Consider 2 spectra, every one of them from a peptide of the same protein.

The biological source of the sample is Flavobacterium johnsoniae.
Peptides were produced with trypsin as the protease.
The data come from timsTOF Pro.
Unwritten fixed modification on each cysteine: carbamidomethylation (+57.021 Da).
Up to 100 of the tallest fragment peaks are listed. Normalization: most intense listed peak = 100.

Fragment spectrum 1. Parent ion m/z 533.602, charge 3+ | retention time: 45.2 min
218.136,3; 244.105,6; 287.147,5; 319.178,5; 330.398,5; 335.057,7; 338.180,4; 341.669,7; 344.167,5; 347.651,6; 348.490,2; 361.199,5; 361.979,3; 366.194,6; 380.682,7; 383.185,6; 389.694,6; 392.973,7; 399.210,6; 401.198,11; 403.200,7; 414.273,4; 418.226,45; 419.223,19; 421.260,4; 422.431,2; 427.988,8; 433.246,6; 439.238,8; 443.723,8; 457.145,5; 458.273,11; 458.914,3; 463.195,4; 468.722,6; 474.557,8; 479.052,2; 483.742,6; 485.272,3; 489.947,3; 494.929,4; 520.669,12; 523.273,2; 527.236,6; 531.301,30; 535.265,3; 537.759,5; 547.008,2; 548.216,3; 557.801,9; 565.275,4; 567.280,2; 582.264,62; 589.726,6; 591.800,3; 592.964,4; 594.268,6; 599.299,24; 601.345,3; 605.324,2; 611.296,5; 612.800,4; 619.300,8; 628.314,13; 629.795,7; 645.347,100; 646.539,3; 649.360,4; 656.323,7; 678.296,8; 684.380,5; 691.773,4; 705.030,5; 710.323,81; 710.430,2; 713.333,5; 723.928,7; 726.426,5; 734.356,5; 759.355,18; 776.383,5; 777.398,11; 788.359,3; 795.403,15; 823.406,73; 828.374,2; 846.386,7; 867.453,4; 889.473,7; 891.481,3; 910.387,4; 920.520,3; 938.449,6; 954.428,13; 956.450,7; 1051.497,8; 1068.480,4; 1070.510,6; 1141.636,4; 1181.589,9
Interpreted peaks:
y5	645.347
b5	710.323
b6	823.406
b4	582.264
y3	418.226
y4	531.301
y6-NH3	759.355
y5-NH3	628.314
y3-NH3	401.198
b9	1181.589
a3	439.238
y7	889.473
b6-H2O 2+	403.200
b7-H2O 2+	468.722
int GW	244.105
b2-NH3	287.147
y6	776.383
y2	361.199
b10-NH3 2+	611.296
y2-NH3	344.167
b8	1068.480
Best candidate: FRYDQLMNLGWR
Match probability: 0.99

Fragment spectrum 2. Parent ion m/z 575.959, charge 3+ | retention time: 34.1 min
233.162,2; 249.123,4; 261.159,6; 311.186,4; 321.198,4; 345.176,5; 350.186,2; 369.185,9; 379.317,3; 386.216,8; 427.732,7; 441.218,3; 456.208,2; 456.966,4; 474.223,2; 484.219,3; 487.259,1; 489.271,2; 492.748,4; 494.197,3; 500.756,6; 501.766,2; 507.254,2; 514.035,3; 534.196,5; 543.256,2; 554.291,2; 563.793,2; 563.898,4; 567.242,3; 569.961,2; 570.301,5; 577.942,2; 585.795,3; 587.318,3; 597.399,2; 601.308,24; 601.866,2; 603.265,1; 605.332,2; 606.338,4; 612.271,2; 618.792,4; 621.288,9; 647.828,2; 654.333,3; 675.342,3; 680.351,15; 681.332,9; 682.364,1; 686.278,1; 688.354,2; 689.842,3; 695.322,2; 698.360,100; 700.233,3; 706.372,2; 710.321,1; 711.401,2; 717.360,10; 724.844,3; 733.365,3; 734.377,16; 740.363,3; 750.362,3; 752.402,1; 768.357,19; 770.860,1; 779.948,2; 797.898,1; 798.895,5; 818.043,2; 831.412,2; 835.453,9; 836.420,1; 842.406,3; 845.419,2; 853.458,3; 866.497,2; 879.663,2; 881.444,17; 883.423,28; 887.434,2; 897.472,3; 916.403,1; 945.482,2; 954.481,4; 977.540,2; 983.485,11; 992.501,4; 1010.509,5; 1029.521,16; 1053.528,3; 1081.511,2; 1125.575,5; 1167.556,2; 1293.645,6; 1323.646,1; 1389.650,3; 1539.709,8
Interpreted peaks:
y6	698.360
y5	601.308
b7	881.444
b6	734.377
y6-H2O	680.351
y6-NH3	681.332
y3-NH3	369.185
y3	386.216
b2	261.159
b9	1125.575
int SKE	345.176
b8-H2O	1010.509
y8	992.501
y11 2+	689.842
b7 2+	441.218
b5-H2O	587.318
y12 2+	733.365
y12-NH3 2+	724.844
y7	845.419
int SKEE	474.223
p-H2O 3+	569.961
b5	605.332
a2	233.162
y13-H2O 2+	797.898
y4	487.259
b11-NH3	1323.646
Best candidate: LFSKEEFFPNTPNR
Match probability: 0.99

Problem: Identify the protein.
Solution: NADH-quinone oxidoreductase subunit H (nuoH, A5FKK0).

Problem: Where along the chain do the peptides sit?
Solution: LFSKEEFFPNTPNR (62-75), FRYDQLMNLGWR (311-322).

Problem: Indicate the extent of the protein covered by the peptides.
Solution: Of the 350 residues in the protein, the peptides cover 26, or 7%.